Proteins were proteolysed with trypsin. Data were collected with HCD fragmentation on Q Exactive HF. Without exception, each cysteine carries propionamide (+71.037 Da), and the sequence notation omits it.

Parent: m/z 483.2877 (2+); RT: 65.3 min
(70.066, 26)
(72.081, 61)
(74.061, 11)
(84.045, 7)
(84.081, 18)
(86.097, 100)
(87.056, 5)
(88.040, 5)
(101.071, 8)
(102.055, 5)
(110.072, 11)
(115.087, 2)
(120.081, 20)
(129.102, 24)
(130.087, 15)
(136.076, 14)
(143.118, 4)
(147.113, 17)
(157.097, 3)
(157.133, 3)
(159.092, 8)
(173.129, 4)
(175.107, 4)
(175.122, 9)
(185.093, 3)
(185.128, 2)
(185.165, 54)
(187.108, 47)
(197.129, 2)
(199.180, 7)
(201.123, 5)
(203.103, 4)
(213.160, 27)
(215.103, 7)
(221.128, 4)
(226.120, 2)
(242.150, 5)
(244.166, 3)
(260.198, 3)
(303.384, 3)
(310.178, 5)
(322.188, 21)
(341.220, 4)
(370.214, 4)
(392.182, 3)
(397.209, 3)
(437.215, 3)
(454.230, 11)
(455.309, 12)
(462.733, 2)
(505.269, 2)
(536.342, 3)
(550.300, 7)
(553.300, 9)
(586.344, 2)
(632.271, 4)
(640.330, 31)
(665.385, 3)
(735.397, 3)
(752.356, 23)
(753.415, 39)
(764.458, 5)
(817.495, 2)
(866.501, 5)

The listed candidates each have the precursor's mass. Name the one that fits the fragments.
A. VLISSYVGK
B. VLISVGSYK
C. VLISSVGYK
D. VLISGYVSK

Option B, VLISVGSYK.

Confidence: 0.99
Peak labels: immonium V 72.081 | immonium K-NH3 84.081 | immonium L/I 86.097 | y1-H2O 129.102 | y1-NH3 130.087 | immonium Y 136.076 | y1 147.113 | VG internal 157.097 | IS-CO internal 173.129 | a2 185.165 | SV internal 187.108 | IS internal 201.123 | b2 213.160 | y2 310.178 | y3 397.209 | y4 454.230 | y5 553.300 | y6 640.330 | y7 753.415 | y8 866.501